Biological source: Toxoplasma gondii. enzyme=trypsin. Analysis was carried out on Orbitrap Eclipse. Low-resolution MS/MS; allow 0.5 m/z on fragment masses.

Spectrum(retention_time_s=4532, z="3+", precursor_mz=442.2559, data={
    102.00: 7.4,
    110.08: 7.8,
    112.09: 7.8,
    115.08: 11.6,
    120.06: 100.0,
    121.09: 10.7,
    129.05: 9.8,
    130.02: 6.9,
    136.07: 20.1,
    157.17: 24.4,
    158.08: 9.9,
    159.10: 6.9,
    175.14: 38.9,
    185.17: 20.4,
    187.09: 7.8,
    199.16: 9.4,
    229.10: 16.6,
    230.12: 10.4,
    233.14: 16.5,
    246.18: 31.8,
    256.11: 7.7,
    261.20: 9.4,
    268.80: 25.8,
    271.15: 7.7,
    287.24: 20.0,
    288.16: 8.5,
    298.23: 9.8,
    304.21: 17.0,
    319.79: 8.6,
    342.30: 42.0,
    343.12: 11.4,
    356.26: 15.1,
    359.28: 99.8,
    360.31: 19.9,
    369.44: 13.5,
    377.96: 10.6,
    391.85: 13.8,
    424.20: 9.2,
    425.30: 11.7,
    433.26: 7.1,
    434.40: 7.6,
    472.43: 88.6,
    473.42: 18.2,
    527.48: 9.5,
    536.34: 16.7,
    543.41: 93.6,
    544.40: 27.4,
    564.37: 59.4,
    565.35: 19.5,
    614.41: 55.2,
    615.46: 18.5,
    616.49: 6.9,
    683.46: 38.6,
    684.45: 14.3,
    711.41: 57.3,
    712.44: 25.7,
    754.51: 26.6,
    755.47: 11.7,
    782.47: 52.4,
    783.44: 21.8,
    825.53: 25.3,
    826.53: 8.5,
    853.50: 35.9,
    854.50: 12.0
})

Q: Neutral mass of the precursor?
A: Neutral mass = 3 × (m/z − 1.00728) = 1323.746 Da.

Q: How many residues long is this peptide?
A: A total of 11 residues.

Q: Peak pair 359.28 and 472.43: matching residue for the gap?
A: Measured gap 113.15 versus residue mass 113.08: a match to leucine or isoleucine (L/I).

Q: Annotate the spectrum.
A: 120.06 = Imm-F; 136.07 = Imm-Y; 157.17 = y1-H2O; 175.14 = y1; 246.18 = y2; 287.24 = b2-NH3; 304.21 = b2; 342.30 = y3-NH3; 356.26 = b5^2; 359.28 = y3; 360.31 = y3 M+1; 391.85 = b6^2; 472.43 = y4; 473.42 = y4 M+1; 536.34 = a4; 543.41 = y5; 544.40 = y5 M+1; 564.37 = b4; 565.35 = b4 M+1; 614.41 = y6; 615.46 = y6 M+1; 711.41 = b5; 712.44 = b5 M+1; 782.47 = b6; 783.44 = b6 M+1; 853.50 = b7; 854.50 = b7 M+1

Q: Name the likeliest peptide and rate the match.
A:
* FRPYFAALLAR, 0.99

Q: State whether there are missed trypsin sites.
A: No.

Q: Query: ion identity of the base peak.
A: The peak at m/z 120.06 is the ion Imm-F, which here means the immonium ion of phenylalanine.